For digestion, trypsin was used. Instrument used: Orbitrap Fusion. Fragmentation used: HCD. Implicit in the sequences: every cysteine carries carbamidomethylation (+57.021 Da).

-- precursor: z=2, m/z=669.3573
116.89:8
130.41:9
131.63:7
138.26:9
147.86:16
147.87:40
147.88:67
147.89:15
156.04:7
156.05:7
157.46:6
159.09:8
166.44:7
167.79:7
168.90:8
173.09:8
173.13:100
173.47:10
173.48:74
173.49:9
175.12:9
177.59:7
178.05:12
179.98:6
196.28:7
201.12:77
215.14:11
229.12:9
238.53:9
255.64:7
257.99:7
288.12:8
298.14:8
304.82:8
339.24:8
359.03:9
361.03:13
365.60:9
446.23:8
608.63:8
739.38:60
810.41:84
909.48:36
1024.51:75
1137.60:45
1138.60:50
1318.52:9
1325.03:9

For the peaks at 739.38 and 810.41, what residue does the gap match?
Difference 71.03, in line with alanine (A) (residue mass 71.04).

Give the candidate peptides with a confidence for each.
TVIDVASQYVSR
How sure: 99%

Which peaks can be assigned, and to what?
[(173.13, "a(2)"), (810.41, "y(7)"), (201.12, "b(2)"), (1024.51, "y(9)"), (739.38, "y(6)"), (1138.60, "y(10) iso1"), (1137.60, "y(10)"), (909.48, "y(8)"), (229.12, "internal-ID"), (175.12, "y(1)")]

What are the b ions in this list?
b2.

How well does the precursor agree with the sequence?
The mass error is +1.0 ppm, as the calculated m/z is 669.3566.